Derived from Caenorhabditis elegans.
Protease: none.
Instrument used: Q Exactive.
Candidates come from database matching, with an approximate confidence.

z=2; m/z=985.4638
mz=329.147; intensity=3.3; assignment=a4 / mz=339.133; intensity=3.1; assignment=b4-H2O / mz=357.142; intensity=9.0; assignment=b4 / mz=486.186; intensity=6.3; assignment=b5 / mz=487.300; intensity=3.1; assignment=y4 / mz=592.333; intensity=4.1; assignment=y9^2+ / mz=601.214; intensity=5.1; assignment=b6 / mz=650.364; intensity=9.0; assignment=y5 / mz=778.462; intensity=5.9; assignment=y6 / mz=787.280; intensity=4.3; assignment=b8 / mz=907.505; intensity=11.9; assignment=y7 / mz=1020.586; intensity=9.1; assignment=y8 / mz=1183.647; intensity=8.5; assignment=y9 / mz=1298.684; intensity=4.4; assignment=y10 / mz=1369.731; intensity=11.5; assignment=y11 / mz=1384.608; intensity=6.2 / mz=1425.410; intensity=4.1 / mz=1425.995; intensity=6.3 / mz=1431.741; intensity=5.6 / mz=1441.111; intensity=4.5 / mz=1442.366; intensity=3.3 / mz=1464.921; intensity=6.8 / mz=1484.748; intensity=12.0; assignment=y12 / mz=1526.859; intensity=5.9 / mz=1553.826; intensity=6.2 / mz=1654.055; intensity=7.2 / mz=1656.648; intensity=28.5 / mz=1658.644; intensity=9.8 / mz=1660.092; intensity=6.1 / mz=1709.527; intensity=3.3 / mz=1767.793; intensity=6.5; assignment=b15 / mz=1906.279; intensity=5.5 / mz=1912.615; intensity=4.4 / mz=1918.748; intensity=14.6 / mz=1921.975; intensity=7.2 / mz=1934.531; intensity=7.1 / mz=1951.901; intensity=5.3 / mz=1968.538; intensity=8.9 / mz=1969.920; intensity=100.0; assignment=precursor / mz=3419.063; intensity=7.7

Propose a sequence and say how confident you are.
1) [-17.0265]-QSSAEDADYLEKYQRIA, probability 99%